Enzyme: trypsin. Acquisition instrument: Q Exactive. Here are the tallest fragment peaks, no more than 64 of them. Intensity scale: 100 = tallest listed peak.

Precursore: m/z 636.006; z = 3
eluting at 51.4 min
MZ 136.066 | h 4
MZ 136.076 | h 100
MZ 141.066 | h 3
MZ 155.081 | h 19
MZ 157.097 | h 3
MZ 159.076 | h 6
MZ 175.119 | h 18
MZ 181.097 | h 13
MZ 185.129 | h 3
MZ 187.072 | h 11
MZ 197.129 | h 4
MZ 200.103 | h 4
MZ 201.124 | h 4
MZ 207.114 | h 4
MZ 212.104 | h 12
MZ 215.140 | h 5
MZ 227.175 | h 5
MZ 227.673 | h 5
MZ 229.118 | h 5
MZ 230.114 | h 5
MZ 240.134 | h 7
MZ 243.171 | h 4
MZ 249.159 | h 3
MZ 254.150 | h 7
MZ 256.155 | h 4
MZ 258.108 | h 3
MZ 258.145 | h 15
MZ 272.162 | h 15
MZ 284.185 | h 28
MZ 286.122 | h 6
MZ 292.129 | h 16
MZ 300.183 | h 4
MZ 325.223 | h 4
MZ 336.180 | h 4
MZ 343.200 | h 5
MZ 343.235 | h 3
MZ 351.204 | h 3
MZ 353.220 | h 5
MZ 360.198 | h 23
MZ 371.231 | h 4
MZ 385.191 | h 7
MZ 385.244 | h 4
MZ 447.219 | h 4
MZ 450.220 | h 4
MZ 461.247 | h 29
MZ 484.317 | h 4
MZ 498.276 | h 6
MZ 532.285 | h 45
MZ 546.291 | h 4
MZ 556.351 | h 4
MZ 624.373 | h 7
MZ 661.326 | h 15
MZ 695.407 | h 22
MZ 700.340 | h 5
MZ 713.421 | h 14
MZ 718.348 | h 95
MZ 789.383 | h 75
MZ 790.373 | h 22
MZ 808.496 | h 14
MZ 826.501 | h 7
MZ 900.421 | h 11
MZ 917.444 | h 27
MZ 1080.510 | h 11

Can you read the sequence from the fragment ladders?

Converting the precursor at m/z 636.006 (3+) to neutral mass gives 1904.996 Da.

The y ions, taken from the C-terminus, build up from water plus a proton (19.018):
y1 175.119: +156.101 = R
y3 360.198: +185.079 = a gap that could be A + N, or G + Q
y4 461.247: +101.049 = T
y5 532.285: +71.038 = A
y6 661.326: +129.041 = E
y7 718.348: +57.022 = G
y8 789.383: +71.035 = A
y9 917.444: +128.061 = Q
y10 1080.510: +163.066 = Y
From: last y ion; to: whole peptide (MH+); difference: 825.49 = unidentified residues

From the N-terminus, the b series, with one proton (1.007) as its origin:
b? 157.097: +156.090 = a gap that could be R, or G + V
b? 258.145: +101.048 = T
b? 371.231: +113.086 = L/I
b? 484.317: +113.086 = L/I
b? 713.421: +229.104 = a gap that could be Q + T
b? 826.501: +113.080 = L/I

What the steps support is {156.090}TLL{229.104}LYQAGEAT{185.079}R; they leave the rest open. L stands for leucine or isoleucine, which have the same mass.

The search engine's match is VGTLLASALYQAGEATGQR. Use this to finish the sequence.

156.090: VG, 156.090 by calculation
229.104: ASA, 229.106 by calculation
185.079: GQ, 185.080 by calculation
The whole peptide comes to 1904.996 Da, against 1904.996 measured.

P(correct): 99%
Peak annotations: 175.119 (y1) | 360.198 (y3) | 461.247 (y4) | 532.285 (y5) | 661.326 (y6) | 718.348 (y7) | 789.383 (y8) | 917.444 (y9) | 1080.510 (y10) | 157.097 (b2) | 258.145 (b3) | 371.231 (b4) | 484.317 (b5) | 713.421 (b8) | 826.501 (b9) | 700.340 (y7-H2O) | 900.421 (y9-NH3) | 450.220 (y9-H2O++) | 240.134 (b3-H2O) | 353.220 (b4-H2O) | 624.373 (b7-H2O) | 695.407 (b8-H2O) | 808.496 (b9-H2O) | 343.235 (a4) | 141.066 (int. GT-H2O) | 159.076 (int. GT) | 185.129 (int. LA) | 187.072 (int. GE) | 197.129 (int. TL-H2O) | 200.103 (int. QA) | 212.104 (int. ASA-H2O) | 215.140 (int. TL) | 227.175 (int. LL) | 230.114 (int. ASA) | 254.150 (int. GTL-H2O) | 258.108 (int. AGE) | 272.162 (int. GTL) | 292.129 (int. YQ) | 343.200 (int. LASA) | 385.244 (int. GTLL) | 136.076 (Y immonium)